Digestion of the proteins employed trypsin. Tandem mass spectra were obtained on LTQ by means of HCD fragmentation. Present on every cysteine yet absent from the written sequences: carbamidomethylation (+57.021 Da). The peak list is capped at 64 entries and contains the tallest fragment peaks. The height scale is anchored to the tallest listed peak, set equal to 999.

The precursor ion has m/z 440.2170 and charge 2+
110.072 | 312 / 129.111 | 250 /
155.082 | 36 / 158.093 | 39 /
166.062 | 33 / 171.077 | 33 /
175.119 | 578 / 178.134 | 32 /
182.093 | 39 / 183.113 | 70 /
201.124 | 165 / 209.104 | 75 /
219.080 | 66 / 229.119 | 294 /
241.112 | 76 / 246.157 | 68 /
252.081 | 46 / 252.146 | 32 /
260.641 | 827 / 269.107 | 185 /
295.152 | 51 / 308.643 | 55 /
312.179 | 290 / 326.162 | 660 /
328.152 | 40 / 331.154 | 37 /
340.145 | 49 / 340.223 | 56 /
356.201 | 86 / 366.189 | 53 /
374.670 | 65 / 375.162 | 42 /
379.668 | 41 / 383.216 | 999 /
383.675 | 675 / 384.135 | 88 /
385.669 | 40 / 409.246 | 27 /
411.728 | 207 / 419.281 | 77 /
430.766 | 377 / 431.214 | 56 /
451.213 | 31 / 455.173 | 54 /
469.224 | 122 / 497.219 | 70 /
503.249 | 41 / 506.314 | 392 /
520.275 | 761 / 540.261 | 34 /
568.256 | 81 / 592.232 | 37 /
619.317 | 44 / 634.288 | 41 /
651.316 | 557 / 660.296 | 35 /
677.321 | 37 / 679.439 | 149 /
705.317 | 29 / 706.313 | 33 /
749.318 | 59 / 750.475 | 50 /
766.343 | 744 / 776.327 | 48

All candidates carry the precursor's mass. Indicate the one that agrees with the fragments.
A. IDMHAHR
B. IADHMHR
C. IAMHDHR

A - IDMHAHR.

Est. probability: 99%
Explained peaks:
H immonium	110.072
y_1-NH3	158.093
y_1	175.119
a_2	201.124
internal HA	209.104
b_2	229.119
internal MH-CO	241.112
y_4++	260.641
internal MH	269.107
y_2-NH3	295.152
y_2	312.179
y_5++	326.162
internal MHA	340.145
y_3-NH3	366.189
y_6-H2O++	374.670
y_6-NH3++	375.162
y_3	383.216
y_6++	383.675
internal DMH	384.135
p-H2O++	431.214
internal DMHA	455.173
a_4	469.224
b_4	497.219
y_4-NH3	503.249
y_4	520.275
a_5	540.261
b_5	568.256
y_5-NH3	634.288
y_5	651.316
a_6	677.321
b_6	705.317
y_6-NH3	749.318
y_6	766.343